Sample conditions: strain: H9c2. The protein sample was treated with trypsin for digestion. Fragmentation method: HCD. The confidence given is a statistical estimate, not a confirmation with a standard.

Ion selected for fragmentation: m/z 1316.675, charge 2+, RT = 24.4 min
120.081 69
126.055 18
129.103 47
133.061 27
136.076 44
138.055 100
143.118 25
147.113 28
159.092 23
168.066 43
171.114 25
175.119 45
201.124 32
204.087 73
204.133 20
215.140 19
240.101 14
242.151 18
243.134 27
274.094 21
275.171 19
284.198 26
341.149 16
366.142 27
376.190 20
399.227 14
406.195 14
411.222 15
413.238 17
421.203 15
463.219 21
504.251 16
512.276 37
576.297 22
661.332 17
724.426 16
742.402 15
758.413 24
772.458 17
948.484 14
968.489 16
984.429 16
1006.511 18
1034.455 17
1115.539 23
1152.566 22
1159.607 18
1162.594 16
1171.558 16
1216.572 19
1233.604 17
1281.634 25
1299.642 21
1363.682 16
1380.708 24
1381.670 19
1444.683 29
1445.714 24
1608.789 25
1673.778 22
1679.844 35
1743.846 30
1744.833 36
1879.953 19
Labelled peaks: 147.113 (y1), 411.222 (y3), 512.276 (y4), 724.426 (y6), 968.489 (y8), 1115.539 (y9), 1216.572 (y10), 1444.683 (y12), 1743.846 (y15), 171.114 (b2), 284.198 (b3), 413.238 (b4), 576.297 (b5), 129.103 (y1-H2O), 1608.789 (y14-CH4SO), 1679.844 (y15-CH4SO), 1879.953 (y17-CH4SO), 143.118 (a2), 399.227 (VAEV internal), 406.195 (LEY internal), 136.076 (imm Y)
Best candidate: GILEYLTVAEVVETM[Oxidation]EDLVTYTK, 99%
Molecular formula: C118H190N24O41S | Theoretical neutral mass: 2631.3241 Da | Intensity explained: 32% | Cleavages seen: 13 of 22